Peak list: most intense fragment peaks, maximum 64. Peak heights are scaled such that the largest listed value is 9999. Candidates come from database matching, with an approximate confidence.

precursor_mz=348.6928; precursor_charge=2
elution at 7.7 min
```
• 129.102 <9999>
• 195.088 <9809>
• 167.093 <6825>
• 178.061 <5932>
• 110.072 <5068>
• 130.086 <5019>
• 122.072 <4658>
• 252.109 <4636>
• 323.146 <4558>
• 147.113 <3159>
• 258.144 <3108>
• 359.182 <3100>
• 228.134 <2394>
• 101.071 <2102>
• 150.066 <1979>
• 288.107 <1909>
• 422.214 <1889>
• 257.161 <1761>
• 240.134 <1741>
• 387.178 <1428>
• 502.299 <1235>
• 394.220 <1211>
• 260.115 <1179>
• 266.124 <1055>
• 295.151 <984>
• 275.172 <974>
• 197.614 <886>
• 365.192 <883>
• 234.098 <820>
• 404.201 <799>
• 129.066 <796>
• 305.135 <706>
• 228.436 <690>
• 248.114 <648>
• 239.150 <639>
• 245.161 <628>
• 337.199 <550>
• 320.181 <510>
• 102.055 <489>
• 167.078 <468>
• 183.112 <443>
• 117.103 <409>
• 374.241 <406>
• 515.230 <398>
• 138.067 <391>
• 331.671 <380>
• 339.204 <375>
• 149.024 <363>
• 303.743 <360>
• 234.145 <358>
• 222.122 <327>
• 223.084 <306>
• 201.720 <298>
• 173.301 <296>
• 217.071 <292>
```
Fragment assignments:
mz,ion
147.113,y1
275.172,y2
374.241,y3
502.299,y5
320.181,y6++
195.088,b2
252.109,b3
323.146,b4
422.214,b5
129.102,y1-H2O
130.086,y1-NH3
257.161,y2-H2O
258.144,y2-NH3
234.098,b3-H2O
305.135,b4-H2O
404.201,b5-H2O
167.093,a2
295.151,a4
394.220,a5
129.066,int GA
228.134,int VQ
266.124,int HGA
365.192,int HGAV
101.071,Imm-Q
110.072,Imm-H
Putative peptide: GHGAVQK, almost certain
Chemical formula: C29H49N11O9 | Calculated mass: 695.3715 Da | Mass error: -0.6 ppm | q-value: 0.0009 | Protein match: Large ribosomal subunit protein eL21 (RpL21, Q9V9M7) | Observed mass: 695.371 Da | Residues the ladder does not order: none

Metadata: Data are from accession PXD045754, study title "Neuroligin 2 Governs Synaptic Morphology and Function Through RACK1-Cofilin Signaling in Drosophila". The sample comes from Drosophila melanogaster. Recorded for this sample: extract: affinity pull-down. Proteolysis: trypsin. Peptides were fragmented with HCD and the spectra were recorded on Q Exactive.